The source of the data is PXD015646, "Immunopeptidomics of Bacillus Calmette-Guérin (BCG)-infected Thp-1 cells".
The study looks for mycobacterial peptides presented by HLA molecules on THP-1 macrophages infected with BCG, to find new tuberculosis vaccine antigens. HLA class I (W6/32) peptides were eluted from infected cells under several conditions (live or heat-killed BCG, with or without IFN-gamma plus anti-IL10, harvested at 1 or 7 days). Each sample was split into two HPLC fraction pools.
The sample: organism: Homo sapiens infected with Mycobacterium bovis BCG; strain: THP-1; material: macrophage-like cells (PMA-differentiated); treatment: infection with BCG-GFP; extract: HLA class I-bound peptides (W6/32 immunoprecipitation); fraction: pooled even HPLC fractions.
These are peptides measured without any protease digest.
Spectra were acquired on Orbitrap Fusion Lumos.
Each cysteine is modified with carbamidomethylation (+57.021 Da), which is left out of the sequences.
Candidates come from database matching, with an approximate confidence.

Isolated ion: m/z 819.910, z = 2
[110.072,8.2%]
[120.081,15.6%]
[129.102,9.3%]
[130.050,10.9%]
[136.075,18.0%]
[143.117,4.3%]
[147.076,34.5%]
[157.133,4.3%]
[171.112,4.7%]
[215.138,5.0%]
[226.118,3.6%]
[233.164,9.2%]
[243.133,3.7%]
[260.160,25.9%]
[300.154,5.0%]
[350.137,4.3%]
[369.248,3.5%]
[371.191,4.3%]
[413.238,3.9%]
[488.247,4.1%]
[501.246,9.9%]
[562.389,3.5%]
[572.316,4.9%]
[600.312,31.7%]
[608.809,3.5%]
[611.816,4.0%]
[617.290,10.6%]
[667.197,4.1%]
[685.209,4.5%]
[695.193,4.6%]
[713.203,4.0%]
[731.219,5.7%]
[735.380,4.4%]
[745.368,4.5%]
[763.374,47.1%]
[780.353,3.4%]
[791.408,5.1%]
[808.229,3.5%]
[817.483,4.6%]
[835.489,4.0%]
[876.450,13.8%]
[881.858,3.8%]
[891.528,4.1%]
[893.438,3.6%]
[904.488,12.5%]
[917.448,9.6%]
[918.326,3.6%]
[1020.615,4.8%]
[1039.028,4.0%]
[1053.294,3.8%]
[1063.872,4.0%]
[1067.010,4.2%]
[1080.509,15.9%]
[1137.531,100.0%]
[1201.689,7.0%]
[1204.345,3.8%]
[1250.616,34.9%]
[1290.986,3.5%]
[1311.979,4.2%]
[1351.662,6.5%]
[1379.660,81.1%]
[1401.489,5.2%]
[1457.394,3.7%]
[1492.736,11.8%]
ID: YSIHVYPGYGIEIQ
Confidence: 0.99
Lower-ranked matches: none close
Mods: none | Chemical formula: C78H111N17O22 | Monoisotopic mass: 1637.8090 Da | Cleavages seen: 9 of 13 | From protein: Seizure 6-like protein 2 (SEZ6L2, Q6UXD5) | Location: 204-217 | Observed mass: 1637.805 Da
Ions assigned: 110.072 immonium H; 130.050 y1-NH3; 136.075 immonium Y; 143.117 internal GI-CO; 147.076 y1; 171.112 internal GI; 243.133 y2-NH3; 260.160 y2; 300.154 internal GIE; 371.191 y3-H2O; 413.238 internal GIEI; 488.247 internal PGYGI; 501.246 b4; 572.316 a5; 600.312 b5; 617.290 internal PGYGIE; 735.380 a6; 745.368 b6-H2O; 763.374 b6; 876.450 y8; 917.448 b8; 1080.509 b9; 1137.531 b10; 1250.616 b11; 1351.662 a12; 1379.660 b12; 1492.736 b13